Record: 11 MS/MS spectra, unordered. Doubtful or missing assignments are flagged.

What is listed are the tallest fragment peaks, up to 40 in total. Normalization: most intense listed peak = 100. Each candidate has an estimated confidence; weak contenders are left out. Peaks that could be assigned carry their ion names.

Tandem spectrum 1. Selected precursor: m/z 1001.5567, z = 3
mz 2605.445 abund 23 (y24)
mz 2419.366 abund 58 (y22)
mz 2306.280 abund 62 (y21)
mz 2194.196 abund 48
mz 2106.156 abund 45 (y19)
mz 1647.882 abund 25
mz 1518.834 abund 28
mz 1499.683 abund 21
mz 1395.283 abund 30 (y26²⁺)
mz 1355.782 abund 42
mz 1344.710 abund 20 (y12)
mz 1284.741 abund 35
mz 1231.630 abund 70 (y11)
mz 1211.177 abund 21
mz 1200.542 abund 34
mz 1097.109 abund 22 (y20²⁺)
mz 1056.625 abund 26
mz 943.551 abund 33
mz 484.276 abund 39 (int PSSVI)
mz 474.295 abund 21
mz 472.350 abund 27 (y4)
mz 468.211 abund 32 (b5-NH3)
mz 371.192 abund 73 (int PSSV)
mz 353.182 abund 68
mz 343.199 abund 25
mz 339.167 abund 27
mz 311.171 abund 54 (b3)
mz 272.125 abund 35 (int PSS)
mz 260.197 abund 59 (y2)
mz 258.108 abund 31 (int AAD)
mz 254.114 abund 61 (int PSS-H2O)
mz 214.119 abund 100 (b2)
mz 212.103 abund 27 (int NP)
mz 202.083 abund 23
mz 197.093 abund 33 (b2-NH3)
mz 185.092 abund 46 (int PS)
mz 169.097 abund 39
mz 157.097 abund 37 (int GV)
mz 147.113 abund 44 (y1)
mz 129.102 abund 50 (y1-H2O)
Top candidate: VNPSSVILSGVLLLEHLGW[Oxidation]NEAADLVIK (unlikely, 35%)

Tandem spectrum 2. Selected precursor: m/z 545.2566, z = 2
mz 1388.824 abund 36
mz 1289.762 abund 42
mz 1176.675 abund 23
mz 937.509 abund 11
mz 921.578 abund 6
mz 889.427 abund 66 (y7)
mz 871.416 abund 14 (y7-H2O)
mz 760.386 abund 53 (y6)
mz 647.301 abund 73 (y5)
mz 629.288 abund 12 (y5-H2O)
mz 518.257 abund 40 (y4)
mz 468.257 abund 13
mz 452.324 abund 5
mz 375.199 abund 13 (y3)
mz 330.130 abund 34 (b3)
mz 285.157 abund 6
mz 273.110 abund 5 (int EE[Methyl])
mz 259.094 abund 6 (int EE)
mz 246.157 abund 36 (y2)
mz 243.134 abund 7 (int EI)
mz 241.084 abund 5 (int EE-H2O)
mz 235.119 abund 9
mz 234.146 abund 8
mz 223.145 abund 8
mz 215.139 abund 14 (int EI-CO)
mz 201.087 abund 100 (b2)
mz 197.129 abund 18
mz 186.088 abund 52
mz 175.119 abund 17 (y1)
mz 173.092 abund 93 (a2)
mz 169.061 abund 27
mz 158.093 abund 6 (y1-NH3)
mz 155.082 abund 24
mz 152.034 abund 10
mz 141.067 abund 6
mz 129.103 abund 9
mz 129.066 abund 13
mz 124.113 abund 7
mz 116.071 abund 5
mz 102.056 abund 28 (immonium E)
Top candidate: AEEIEE[Methyl]EAR (probable, 85%)

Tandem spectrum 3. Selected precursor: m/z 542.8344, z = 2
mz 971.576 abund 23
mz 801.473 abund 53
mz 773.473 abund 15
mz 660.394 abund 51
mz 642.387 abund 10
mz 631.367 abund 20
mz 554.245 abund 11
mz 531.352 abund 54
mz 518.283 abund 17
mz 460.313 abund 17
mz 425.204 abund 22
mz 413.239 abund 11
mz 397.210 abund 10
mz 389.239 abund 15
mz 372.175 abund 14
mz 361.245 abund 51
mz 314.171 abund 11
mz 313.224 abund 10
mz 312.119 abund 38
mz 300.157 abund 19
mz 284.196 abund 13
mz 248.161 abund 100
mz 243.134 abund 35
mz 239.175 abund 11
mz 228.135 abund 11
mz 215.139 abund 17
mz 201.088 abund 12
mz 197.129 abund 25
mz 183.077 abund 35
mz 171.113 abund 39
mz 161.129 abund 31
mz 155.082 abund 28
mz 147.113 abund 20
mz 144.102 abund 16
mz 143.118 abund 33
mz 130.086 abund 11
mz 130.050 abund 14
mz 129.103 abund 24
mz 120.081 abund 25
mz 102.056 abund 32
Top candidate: unidentified

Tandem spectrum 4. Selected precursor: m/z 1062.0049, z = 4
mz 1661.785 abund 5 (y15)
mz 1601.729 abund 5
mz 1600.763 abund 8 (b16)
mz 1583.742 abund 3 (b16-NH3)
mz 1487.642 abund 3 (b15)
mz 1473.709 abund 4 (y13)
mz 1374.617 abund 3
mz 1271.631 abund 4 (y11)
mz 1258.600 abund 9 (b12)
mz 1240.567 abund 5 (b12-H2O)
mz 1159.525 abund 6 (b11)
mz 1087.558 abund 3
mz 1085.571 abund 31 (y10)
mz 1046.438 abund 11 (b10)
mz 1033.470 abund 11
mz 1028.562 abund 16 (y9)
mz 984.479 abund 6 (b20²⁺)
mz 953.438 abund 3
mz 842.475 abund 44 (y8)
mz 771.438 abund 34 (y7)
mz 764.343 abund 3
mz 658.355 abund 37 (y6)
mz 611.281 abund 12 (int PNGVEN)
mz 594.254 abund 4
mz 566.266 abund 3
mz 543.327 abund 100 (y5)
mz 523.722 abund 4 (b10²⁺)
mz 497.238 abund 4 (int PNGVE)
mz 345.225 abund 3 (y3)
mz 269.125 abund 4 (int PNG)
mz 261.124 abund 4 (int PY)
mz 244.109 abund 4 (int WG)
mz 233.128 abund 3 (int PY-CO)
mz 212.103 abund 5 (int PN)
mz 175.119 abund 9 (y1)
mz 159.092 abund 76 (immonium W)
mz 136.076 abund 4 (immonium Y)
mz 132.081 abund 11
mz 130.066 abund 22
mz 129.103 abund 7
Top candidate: SDVKNDNTGDIVN[Deamidated]GGLPNGVENPYITSSDWGWAIDPTGLR (likely, 80%)

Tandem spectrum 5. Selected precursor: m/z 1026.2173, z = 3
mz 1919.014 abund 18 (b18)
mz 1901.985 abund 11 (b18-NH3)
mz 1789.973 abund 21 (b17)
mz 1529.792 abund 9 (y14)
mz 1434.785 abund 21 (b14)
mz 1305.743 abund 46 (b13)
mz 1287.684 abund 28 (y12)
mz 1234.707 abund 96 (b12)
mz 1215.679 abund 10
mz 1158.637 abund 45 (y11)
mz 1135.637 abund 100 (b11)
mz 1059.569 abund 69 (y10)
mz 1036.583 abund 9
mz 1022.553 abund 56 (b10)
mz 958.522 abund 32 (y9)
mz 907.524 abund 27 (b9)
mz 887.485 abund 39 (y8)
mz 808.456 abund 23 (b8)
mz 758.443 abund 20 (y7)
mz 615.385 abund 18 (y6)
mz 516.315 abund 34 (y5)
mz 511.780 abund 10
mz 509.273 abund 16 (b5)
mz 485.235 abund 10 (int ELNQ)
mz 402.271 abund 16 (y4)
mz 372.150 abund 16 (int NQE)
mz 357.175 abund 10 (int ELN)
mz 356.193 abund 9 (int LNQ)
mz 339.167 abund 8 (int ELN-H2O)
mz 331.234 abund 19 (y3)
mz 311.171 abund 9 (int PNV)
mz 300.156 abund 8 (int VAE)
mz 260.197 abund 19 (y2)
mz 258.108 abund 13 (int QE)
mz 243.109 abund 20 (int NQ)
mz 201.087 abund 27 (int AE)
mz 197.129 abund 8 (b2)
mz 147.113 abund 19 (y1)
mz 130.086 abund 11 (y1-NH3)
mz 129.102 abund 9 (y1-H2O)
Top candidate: VPTPNVSLVDLVAELNQEVTAEE[Methyl]VNAALK (probable, 85%)

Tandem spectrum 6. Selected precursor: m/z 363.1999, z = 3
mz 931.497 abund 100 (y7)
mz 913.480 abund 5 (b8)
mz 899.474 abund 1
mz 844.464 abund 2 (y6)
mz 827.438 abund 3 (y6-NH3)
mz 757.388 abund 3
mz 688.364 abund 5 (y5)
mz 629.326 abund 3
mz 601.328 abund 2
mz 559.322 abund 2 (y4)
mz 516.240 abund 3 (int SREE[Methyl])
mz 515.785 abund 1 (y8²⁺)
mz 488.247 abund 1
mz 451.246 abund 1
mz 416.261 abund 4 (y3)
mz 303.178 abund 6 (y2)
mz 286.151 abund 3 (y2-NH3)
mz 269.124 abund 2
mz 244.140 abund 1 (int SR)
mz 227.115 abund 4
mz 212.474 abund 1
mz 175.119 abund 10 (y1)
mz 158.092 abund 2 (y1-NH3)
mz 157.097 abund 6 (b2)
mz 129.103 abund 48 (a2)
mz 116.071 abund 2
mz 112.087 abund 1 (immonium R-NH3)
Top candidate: GVSREE[Methyl]IQR (likely, 80%); alternatively GVSRE[Methyl]EIQR (unlikely, 5%)
Same sequence; the site is what is uncertain.

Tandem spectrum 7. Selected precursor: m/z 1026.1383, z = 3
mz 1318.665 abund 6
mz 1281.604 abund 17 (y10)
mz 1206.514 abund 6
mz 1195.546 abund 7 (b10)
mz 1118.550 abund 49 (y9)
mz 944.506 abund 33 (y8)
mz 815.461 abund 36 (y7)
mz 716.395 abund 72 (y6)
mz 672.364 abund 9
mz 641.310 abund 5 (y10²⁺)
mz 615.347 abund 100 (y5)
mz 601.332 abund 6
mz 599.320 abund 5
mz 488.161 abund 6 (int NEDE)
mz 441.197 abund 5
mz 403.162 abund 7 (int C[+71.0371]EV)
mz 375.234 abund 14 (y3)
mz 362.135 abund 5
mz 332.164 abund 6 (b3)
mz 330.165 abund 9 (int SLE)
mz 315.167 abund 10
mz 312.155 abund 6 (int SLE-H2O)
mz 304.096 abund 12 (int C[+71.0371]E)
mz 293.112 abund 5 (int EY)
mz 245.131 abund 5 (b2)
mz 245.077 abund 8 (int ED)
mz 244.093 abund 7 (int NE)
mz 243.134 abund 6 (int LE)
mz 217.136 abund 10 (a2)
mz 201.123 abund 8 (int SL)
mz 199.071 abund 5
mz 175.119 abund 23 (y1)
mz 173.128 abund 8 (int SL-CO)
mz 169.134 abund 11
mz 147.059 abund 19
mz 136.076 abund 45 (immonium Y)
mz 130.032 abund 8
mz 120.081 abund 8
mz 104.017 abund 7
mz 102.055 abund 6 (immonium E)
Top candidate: IMSLEESLEYLNEDEYC[+71.0371]EVTPE[+14.0157]SIR (possible, 40%)

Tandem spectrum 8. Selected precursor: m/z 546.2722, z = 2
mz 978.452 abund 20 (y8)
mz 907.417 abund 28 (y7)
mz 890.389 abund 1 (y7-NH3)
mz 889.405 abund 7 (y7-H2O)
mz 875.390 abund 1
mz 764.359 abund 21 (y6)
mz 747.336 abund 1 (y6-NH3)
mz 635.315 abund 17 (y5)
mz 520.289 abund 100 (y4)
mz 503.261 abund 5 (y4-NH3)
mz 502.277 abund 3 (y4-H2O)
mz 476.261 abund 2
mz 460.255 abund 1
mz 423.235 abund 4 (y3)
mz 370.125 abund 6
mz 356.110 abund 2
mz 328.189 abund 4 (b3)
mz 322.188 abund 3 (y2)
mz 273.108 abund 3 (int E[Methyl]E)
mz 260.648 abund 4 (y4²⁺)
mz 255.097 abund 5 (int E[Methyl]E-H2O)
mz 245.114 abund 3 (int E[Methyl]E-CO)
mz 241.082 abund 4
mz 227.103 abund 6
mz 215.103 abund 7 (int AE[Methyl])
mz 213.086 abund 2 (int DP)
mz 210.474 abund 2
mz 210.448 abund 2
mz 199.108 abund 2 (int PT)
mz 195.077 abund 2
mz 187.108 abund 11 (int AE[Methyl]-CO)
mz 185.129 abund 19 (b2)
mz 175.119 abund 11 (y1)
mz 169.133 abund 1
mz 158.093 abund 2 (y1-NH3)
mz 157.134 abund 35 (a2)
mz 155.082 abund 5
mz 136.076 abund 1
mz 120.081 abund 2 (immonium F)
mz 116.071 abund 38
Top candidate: LAE[Methyl]EDPTFR (probable, 90%)

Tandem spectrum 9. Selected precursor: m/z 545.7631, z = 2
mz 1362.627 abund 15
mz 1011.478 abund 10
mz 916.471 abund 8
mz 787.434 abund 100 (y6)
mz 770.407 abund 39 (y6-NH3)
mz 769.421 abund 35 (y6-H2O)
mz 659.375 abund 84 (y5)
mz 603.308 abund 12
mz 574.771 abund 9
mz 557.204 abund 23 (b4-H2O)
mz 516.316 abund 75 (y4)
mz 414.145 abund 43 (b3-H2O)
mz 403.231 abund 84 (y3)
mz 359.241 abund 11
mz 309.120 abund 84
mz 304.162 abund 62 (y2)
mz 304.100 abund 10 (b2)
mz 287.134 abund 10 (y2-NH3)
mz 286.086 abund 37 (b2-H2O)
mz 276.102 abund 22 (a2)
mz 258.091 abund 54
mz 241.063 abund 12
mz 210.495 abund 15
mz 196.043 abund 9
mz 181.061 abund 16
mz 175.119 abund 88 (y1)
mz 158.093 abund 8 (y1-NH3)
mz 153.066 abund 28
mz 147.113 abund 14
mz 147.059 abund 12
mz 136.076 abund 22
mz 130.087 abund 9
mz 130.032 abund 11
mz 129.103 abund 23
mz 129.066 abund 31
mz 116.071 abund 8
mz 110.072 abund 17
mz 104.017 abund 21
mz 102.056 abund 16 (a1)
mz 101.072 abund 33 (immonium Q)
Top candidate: EC[+71.0371]QE[+14.0157]LVER (possible, 40%)

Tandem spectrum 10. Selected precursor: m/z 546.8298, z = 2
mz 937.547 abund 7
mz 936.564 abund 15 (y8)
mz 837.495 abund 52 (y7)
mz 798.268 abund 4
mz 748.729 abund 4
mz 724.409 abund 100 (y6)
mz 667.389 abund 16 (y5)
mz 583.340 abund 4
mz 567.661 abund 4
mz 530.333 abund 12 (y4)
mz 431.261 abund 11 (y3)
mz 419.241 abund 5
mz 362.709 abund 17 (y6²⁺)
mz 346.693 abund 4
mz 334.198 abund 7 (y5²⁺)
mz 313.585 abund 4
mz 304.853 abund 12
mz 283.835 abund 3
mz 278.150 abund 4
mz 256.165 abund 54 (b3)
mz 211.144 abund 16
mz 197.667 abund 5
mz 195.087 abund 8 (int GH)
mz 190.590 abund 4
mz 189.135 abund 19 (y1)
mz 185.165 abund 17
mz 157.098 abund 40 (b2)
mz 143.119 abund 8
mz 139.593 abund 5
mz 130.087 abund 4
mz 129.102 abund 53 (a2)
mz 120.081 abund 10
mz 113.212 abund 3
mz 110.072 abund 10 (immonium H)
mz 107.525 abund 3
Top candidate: GVVIGHVLER[Methyl] (likely, 80%); alternatively GVVIGHVLE[Methyl]R (unlikely, 10%)
Same sequence; the site is what is uncertain.

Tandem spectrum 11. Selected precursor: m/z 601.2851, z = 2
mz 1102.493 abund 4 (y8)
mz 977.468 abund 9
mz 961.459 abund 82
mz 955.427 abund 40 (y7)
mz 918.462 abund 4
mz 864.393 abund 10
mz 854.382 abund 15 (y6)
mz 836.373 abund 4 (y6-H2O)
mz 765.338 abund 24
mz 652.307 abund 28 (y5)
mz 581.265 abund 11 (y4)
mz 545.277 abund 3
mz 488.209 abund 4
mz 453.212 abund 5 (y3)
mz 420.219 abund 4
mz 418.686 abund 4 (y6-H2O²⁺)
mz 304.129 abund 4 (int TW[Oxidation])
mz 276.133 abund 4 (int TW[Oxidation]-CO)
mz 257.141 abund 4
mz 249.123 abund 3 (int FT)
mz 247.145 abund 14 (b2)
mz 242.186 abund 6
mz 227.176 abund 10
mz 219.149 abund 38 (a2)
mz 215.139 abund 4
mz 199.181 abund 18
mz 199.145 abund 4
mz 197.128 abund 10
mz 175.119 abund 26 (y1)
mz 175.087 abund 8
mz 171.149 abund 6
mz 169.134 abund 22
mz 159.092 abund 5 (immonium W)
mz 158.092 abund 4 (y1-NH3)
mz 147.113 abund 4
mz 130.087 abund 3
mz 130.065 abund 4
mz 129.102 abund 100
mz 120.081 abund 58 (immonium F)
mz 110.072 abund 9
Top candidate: VFTW[Oxidation]AQYDR (probable, 90%)

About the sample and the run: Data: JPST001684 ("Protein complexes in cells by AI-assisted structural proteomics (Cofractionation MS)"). The sample comes from Bacillus subtilis subsp. subtilis str. 168. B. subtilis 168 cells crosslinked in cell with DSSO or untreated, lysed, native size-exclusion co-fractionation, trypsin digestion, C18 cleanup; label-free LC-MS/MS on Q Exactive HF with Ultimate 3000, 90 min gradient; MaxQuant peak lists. Digestion enzyme: trypsin.